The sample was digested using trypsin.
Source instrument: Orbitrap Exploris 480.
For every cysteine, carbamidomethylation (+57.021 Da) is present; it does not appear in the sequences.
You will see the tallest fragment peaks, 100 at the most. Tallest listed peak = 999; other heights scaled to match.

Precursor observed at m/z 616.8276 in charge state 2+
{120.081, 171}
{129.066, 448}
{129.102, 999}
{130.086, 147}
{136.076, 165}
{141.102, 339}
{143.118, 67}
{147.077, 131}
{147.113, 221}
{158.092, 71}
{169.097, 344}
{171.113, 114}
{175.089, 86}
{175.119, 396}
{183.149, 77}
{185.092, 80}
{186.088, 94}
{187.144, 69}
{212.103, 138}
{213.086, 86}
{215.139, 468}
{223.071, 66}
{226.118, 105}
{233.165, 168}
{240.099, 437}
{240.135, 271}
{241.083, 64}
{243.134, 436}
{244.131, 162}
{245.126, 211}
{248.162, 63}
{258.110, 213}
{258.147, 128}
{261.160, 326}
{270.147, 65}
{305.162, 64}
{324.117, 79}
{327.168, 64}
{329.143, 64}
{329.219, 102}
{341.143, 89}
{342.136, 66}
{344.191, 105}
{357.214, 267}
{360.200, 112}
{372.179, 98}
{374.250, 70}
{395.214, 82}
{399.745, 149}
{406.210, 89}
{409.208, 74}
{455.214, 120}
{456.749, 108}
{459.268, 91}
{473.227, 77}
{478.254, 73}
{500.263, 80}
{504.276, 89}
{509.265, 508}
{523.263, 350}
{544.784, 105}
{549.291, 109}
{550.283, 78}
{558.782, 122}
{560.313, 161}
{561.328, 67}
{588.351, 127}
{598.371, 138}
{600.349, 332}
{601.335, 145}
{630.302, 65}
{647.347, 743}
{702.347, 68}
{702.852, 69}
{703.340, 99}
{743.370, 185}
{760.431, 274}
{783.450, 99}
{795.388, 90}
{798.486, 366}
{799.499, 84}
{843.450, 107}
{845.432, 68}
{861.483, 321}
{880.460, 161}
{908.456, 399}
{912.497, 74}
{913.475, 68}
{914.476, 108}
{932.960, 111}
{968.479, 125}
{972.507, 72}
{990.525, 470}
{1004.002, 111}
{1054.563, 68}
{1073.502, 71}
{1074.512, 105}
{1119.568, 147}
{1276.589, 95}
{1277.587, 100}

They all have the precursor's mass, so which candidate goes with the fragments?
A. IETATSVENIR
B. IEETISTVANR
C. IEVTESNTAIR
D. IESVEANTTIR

The answer is IEETISTVANR, option B. Matched ions (b and y): 4 for A, 12 for B, 4 for C and 5 for D.

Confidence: very high, 99%
Matched peaks: y1-17 = 158.092; y1 = 175.119; a2 = 215.139; b2 = 243.134; y3 = 360.200; b3 = 372.179; b4-18 = 455.214; y4 = 459.268; b4 = 473.227; y5 = 560.313; y6 = 647.347; y7 = 760.431; y8 = 861.483; y9-18 = 972.507; y9 = 990.525; y10 = 1119.568